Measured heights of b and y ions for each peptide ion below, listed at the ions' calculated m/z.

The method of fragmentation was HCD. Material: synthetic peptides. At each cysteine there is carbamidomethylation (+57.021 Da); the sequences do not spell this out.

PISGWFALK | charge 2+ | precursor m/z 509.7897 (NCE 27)
808.435|100 = y7
211.144|25 = b2
921.519|20 = y8
721.403|7 = y6
147.113|5 = y1
298.176|4 = b3
759.382|4 = b7
331.234|3 = y3
478.302|3 = y4
260.197|3 = y2
664.382|2 = y5
688.345|2 = b6
872.466|2 = b8
355.198|1 = b4
541.277|1 = b5
461.263|1 = y8++

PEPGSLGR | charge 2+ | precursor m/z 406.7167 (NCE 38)
586.331|100 = y6
175.119|47 = y1
489.278|45 = y5
227.103|25 = b2
432.257|21 = y4
715.373|14 = y7
293.669|14 = y6++
345.224|10 = y3

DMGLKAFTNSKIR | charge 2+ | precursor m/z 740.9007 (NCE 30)
936.526|100 = y8
304.096|75 = b3
865.489|54 = y7
683.387|54 = y12++
1064.621|41 = y9
532.814|36 = y9++
175.119|29 = y1
718.421|27 = y6
617.867|27 = y11++
616.312|22 = b6
417.180|16 = b4
247.075|12 = b2
589.356|9 = y10++
763.381|5 = b7
1234.727|5 = y11
288.203|5 = y2
617.373|4 = y5
503.330|3 = y4
1193.598|2 = b11
545.275|2 = b5
416.298|2 = y3

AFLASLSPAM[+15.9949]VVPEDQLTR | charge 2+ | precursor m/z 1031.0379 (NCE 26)
858.432|100 = y7
1371.694|80 = y12
1458.726|37 = y13
957.500|22 = y8
332.197|18 = b3
686.350|17 = y12++
1203.644|16 = b12
690.382|16 = b7
729.867|12 = y13++
490.266|12 = b5
1056.568|10 = y9
603.350|9 = b6
403.234|8 = b4
517.309|8 = y4
219.113|7 = b2
1104.576|6 = b11
1571.810|5 = y14
632.336|4 = y5
1274.641|4 = y11
865.443|4 = y16++
1658.842|4 = y15
276.167|4 = y2
829.925|2 = y15++
389.251|2 = y3
1005.507|2 = b10
786.409|2 = y14++
175.119|2 = y1
921.985|2 = y17++
787.435|1 = b8
761.379|1 = y6
1729.879|1 = y16

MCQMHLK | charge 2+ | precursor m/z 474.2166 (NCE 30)
816.385|100 = y6
656.355|54 = y5
408.696|46 = y6++
292.078|28 = b2
397.256|26 = y3
528.296|25 = y4
147.113|24 = y1
260.197|21 = y2
420.137|18 = b3
688.236|12 = b5
801.320|6 = b6
344.622|4 = b5++
551.177|3 = b4
328.681|1 = y5++

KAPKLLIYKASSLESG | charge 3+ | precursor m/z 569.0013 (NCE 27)
163.071|100 = y2
771.966|72 = b14++
707.445|29 = b13++
650.903|8 = b12++
764.539|8 = b7
200.139|7 = b2
651.455|6 = b6
292.114|6 = y3
382.773|5 = b7++
927.603|5 = b8
941.457|4 = y9
607.387|4 = b11++
326.231|4 = b6++
753.432|4 = y14++
425.287|3 = b4
528.352|3 = b9++
563.871|2 = b10++
815.482|2 = b15++
778.394|2 = y8
788.951|2 = y15++
1054.542|2 = y10
464.305|2 = b8++
297.192|1 = b3
1055.698|1 = b9
269.689|1 = b5++
1126.735|1 = b10

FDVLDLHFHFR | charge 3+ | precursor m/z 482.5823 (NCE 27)
592.322|100 = y9++
649.836|82 = y10++
542.788|68 = y8++
263.103|39 = b2
486.246|33 = y7++
428.732|24 = y6++
606.315|19 = y4
372.190|14 = y5++
743.374|12 = y5
459.246|11 = y3
322.187|8 = y2
175.119|7 = y1
856.458|6 = y6
703.366|6 = b6
971.485|6 = y7
362.171|4 = b3

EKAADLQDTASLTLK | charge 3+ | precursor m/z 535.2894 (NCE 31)
848.472|100 = y8
632.398|90 = y6
561.361|87 = y5
733.445|54 = y7
515.246|43 = b5
361.245|34 = y3
628.330|25 = b6
147.113|19 = y1
260.197|19 = y2
474.329|19 = y4
871.416|9 = b8
329.182|9 = b3
258.145|8 = b2
400.219|8 = b4
367.226|6 = y7++
976.531|6 = y9
756.389|6 = b7
486.735|5 = b9++
314.669|4 = b6++
488.769|3 = y9++
378.698|3 = b7++
436.211|2 = b8++
316.703|2 = y6++
672.836|1 = b13++
281.184|1 = y5++
972.463|1 = b9
622.312|1 = b12++
729.378|1 = b14++
673.862|1 = y13++
237.668|1 = y4++
565.770|1 = b11++

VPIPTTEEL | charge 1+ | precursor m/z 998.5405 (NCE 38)
197.128|100 = b2
689.335|41 = y6
261.145|15 = y2
132.102|13 = y1
310.213|12 = b3
407.265|8 = b4
491.235|7 = y4
390.187|6 = y3
592.282|3 = y5
802.419|2 = y7
508.313|1 = b5